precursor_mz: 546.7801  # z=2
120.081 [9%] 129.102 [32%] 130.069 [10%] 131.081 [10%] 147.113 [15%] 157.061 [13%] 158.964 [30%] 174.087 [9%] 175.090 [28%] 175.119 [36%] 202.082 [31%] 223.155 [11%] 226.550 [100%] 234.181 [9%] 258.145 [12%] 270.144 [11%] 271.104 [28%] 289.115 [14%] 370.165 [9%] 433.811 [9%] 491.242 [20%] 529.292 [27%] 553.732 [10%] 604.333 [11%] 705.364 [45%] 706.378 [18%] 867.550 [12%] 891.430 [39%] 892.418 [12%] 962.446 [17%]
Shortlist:
1) SNSVTITNEK - almost certain
Mods: none
Chemical formula: C44H77N13O19
Theoretical neutral mass: 1091.5459 Da
Precursor mass error: -0.2 ppm
Matched intensity: 36%
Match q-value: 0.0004
Interpreted peaks: 129.102: y1-H2O | 147.113: y1 | 174.087: a2 | 202.082: b2 | 258.145: y2-H2O | 271.104: b3-H2O | 289.115: b3 | 370.165: b4-H2O | 491.242: y4 | 604.333: y5 | 705.364: y6

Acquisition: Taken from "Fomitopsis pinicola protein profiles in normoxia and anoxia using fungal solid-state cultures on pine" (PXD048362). Species: Fomitopsis pinicola. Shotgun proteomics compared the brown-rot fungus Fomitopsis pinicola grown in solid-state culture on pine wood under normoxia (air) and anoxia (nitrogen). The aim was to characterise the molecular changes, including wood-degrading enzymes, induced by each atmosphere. Enzyme used for proteolysis: trypsin. Measured on Orbitrap Exploris 480.